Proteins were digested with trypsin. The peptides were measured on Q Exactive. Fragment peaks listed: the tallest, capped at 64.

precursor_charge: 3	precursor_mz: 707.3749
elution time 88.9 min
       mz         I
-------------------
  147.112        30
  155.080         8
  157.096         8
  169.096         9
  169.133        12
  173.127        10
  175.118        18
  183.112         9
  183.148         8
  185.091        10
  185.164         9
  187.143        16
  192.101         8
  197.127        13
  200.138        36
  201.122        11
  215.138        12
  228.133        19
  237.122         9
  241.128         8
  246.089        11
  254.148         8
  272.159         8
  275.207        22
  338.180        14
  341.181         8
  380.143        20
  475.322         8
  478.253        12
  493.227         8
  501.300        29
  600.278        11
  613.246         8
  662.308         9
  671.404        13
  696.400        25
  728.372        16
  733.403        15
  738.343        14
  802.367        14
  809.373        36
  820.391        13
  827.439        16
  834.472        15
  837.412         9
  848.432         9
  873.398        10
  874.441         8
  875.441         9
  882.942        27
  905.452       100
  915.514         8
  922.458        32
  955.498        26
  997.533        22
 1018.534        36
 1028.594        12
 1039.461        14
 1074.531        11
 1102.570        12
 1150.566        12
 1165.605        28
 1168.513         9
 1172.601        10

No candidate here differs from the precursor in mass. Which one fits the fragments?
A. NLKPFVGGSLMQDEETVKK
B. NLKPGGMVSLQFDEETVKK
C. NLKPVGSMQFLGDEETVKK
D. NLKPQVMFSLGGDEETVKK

Candidate C, NLKPVGSMQFLGDEETVKK. Looking at matched b and y ions, we get 7 for A, 8 for B, 15 for C and 8 for D.

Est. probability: 99%
Annotated peaks: y1 at 147.112, VG internal at 157.096, PV-CO internal at 169.133, TV-CO internal at 173.127, TV-H2O internal at 183.112, PV internal at 197.127, a2 at 200.138, TV internal at 201.122, b2 at 228.133, PVG internal at 254.148, y2 at 275.207, PVGS internal at 341.181, y4 at 475.322, b9 2+ at 478.253, PVGSMQ internal at 600.278, b7 at 696.400, y6 at 733.403, b8 at 827.439, y7 at 848.432, y16 2+ at 882.942, y8 at 905.452, b9 at 955.498, y9 at 1018.534, b10 at 1102.570, y10 at 1165.605